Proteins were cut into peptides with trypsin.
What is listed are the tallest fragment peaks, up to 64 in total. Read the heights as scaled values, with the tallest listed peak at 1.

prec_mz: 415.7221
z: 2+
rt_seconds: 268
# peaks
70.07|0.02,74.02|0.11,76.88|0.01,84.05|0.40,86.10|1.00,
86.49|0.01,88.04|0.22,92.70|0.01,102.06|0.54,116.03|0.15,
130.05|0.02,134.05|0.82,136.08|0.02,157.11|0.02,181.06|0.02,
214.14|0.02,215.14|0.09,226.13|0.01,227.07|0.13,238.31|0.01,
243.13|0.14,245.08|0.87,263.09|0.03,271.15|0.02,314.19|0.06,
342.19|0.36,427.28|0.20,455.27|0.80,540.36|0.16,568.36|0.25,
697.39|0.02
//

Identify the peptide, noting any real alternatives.
RNALLED, probability 0.99

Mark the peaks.
84.05  imm(E-H2O)
86.10  imm(L/I)
88.04  imm(D)
102.06  imm(E)
116.03  y(1)-H2O
134.05  y(1)
215.14  internal LE-CO
243.13  internal LE
245.08  y(2)-H2O
263.09  y(2)
271.15  b(2)
314.19  a(3)
342.19  b(3)
427.28  a(4)
455.27  b(4)
540.36  a(5)
568.36  b(5)
697.39  b(6)